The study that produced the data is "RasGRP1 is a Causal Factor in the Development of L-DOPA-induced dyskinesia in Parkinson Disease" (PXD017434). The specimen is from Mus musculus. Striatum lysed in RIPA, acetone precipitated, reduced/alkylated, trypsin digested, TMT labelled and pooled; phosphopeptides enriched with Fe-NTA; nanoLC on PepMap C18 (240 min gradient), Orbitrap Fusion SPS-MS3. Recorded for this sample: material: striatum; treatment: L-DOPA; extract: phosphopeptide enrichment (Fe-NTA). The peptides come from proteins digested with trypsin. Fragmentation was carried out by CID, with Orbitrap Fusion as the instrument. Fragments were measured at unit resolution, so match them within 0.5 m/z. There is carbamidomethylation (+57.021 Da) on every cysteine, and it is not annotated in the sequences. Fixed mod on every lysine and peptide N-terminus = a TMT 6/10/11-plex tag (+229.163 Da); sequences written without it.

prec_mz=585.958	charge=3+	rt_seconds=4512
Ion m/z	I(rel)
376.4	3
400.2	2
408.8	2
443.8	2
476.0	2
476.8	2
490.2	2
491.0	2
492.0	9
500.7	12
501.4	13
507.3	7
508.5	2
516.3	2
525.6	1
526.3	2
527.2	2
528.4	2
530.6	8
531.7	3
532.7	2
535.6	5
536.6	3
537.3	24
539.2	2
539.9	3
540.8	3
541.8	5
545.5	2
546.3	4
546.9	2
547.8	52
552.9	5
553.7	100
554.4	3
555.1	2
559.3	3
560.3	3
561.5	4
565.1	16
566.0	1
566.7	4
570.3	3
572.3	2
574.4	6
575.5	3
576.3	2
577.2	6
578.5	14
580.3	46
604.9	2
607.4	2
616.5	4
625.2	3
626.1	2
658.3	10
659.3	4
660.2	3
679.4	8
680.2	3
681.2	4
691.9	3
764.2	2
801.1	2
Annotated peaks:
376.4 → y1 +K
507.3 → y2 +M
578.5 → y3 +A
679.4 → y4 +T
500.7 → y7²⁺ +PSH
492.0 → y7-H2O²⁺
658.3 → b4-H3PO4
553.7 → p-H3PO4³⁺
580.3 → p-H2O³⁺
508.5 → y2 M+1
659.3 → b4-H3PO4 M+1
680.2 → y4 M+1
Assignment: MLDS(+79.97)PSHTAMK [0.90]; MLDSPS(+79.97)HTAMK [0.05]
The doubt is over which residue is modified.
Modified residues: phosphorylation on S4
Molecular formula: C66[13C]8H125N16[15N]2O24PS2
Calculated mass: 1754.8502 Da
Bonds covered: 5 of 10
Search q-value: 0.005
Organism: Mus musculus
Neutral mass: 1754.852 Da
Order taken from the database: M1-S4, P5-H7